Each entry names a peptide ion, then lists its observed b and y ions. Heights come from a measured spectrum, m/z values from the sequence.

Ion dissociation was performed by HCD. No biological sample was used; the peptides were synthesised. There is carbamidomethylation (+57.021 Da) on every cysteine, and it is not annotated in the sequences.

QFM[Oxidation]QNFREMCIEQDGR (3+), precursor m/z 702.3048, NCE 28
175.119=68 "y(1)" | 232.140=999 "y(2)" | 276.134=130 "b(2)" | 347.167=75 "y(3)" | 423.170=147 "b(3)" | 439.195=36 "y(7)^2" | 475.226=381 "y(4)" | 604.269=809 "y(5)"
647.287=450 "y(10)^2" | 717.353=590 "y(6)" | 720.822=602 "y(11)^2" | 777.843=785 "y(12)^2" | 841.872=925 "y(13)^2" | 877.383=496 "y(7)" | 915.390=778 "y(14)^2" | 988.924=149 "y(15)^2"
1008.424=128 "y(8)"

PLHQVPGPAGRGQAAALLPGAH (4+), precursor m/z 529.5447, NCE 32
156.077=468 "y(1)" | 191.098=84 "y(4)^2" | 211.144=21 "b(2)" | 227.114=87 "y(2)" | 238.634=92 "b(4)^2" | 247.640=19 "y(5)^2" | 284.135=93 "y(3)" | 288.169=41 "b(5)^2"
348.203=140 "b(3)" | 381.188=999 "y(4)" | 432.570=19 "b(13)^3" | 456.249=39 "b(14)^3" | 462.925=49 "y(15)^3" | 476.262=298 "b(4)" | 494.272=153 "y(5)" | 514.283=73 "y(17)^3"
575.330=377 "b(5)" | 607.356=41 "y(6)" | 609.839=41 "y(13)^2" | 645.357=55 "y(14)^2" | 648.352=34 "b(13)^2" | 678.393=39 "y(7)" | 683.871=98 "b(14)^2" | 693.884=102 "y(15)^2"
719.389=150 "b(15)^2" | 722.394=163 "y(16)^2" | 729.404=76 "b(7)" | 754.908=314 "b(16)^2" | 770.921=109 "y(17)^2" | 811.450=97 "b(17)^2" | 1161.649=58 "y(12)" | 1289.707=7 "y(14)"

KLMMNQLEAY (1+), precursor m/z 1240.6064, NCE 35
182.081=146 "y(1)" | 242.186=165 "b(2)" | 373.227=700 "b(3)" | 504.267=906 "b(4)" | 623.304=72 "y(5)" | 746.369=999 "b(6)" | 859.453=996 "b(7)" | 988.495=799 "b(8)"
1059.533=586 "b(9)"